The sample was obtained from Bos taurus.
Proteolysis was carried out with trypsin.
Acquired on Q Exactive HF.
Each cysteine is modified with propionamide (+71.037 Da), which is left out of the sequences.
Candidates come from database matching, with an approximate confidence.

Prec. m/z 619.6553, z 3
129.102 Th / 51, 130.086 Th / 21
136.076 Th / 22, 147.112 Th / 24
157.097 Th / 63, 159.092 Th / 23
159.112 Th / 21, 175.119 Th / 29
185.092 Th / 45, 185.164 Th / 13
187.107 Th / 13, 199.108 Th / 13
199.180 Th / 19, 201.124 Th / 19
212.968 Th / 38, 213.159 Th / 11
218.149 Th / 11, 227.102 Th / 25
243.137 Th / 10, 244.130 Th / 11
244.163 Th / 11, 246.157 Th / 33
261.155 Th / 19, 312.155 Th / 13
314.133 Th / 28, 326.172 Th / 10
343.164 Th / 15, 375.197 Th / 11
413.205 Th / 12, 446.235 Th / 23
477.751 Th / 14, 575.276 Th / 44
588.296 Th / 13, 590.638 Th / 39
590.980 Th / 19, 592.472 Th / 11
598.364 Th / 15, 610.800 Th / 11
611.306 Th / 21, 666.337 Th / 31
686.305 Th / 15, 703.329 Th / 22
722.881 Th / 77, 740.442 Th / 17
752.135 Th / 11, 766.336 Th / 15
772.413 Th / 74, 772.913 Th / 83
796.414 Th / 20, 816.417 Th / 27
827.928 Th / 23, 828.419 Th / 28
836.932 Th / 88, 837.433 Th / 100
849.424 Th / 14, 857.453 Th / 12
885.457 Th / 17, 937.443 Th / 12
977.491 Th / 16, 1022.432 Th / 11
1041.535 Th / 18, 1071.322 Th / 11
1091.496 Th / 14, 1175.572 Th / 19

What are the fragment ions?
{"175.119": "y1 +R", "246.157": "y2 +A", "375.197": "y3 +E", "446.235": "y4 +A", "575.276": "y5 +E", "703.329": "y6 +Q", "816.417": "y7 +L", "1175.572": "y10 +PFD", "588.296": "y10^2+", "666.337": "y11^2+ +R", "722.881": "y12^2+ +L", "772.413": "y13^2+ +V", "836.932": "y14^2+ +E", "885.457": "y15^2+ +P", "185.092": "b2 +SP", "314.133": "b3 +E", "413.205": "b4 +V", "1041.535": "b9", "686.305": "y6-NH3", "343.164": "y6-H2O^2+", "827.928": "y14-H2O^2+", "828.419": "y14-NH3^2+", "157.097": "a2", "185.164": "VL-CO internal", "199.108": "PE-CO internal", "213.159": "VL internal", "227.102": "PE internal", "326.172": "PEV internal", "772.913": "y13^2+ iso1", "837.433": "y14^2+ iso1"}

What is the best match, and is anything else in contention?
* SPEVLRPFDLQEAEAR, 0.99

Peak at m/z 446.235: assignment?
m/z 446.235: y4, the last 4 residues (AEAR), charge 1+.

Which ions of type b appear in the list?
b2, b3, b4 and b9.